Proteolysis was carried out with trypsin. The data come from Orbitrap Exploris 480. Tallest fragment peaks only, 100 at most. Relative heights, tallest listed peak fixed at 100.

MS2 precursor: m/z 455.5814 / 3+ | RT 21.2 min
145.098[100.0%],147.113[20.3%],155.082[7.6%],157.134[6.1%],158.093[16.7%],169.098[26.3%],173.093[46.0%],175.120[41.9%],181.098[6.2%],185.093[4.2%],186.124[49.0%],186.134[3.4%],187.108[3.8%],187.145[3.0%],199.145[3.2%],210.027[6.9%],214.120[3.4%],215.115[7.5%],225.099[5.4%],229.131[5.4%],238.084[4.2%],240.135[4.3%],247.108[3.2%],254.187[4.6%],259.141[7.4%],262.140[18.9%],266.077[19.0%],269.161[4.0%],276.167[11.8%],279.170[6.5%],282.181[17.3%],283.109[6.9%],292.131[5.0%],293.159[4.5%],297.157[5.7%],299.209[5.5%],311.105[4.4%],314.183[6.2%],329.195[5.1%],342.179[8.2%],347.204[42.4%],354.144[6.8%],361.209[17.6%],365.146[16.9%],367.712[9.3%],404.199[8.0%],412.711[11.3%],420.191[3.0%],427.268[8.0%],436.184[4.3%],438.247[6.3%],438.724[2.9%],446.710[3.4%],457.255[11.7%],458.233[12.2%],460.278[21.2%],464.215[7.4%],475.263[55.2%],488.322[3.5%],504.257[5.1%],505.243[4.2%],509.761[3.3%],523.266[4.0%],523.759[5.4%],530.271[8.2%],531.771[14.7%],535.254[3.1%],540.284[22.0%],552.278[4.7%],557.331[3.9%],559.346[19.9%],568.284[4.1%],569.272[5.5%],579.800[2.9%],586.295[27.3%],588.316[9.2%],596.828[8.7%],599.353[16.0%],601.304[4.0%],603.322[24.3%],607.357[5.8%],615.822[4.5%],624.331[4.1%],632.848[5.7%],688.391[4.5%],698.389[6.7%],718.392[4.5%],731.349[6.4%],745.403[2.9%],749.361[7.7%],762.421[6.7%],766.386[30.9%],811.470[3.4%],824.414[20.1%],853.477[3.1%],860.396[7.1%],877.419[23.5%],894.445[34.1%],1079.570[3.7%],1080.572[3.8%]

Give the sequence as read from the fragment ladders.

At charge 3+, a precursor m/z of 455.5814 gives a neutral mass of 1363.722 Da.

We read the y series from the C-terminus, starting from water plus a proton (19.018):
y1 175.120: +156.102 = R
y2 276.167: +101.047 = T
y3 347.204: +71.037 = A
y4 475.263: +128.059 = Q
y5 603.322: +128.059 = Q
y6 766.386: +163.064 = Y
y7 894.445: +128.059 = Q
y8 1079.570: +185.125 = K(+57.02)
Spacing between the final y ion and MH+: 285.16 = a gap that fits E + R, or V + W (order open)

Start at 1.007 (a proton) and follow the b series from the N-terminus:
b2 173.093: +172.086 = a gap that fits A + T (order open)
b 599.353: +426.260 = unidentified residues
b 762.421: +163.068 = Y

From b 173.093, y 1079.570 and the neutral mass: 113.07 = L/I

From these steps alone: <gap 172.086>LK[+57.0215]QYQQATR. I and L are not distinguished.

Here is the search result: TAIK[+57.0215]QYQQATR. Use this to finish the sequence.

Gap 172.086 -> TA (172.085)
Whole peptide: calculated 1363.721 Da, measured 1363.722.

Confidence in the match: very likely, 90%
Annotated peaks: {"a2": 145.098, "b2-H2O": 155.082, "y1-NH3": 158.093, "b2": 173.093, "y1": 175.120, "y4-H2O(2+)": 229.131, "y2-NH3": 259.141, "y2": 276.167, "int(QY)": 292.131, "y5-H2O(2+)": 293.159, "int(IK[+57.0215])": 299.209, "int(K[+57.0215]Q)": 314.183, "y3-H2O": 329.195, "y3": 347.204, "int(QYQ)": 420.191, "int(IK[+57.0215]Q)": 427.268, "y7-H2O(2+)": 438.724, "y4-H2O": 457.255, "y4-NH3": 458.233, "y4": 475.263, "y8-NH3(2+)": 531.771, "y8(2+)": 540.284, "y5-NH3": 586.295, "y9-NH3(2+)": 588.316, "y9(2+)": 596.828, "b5": 599.353, "y5": 603.322, "y6-NH3": 749.361, "b6": 762.421, "y6": 766.386, "y7-NH3": 877.419, "y7": 894.445, "y8": 1079.570, "y8 iso1": 1080.572}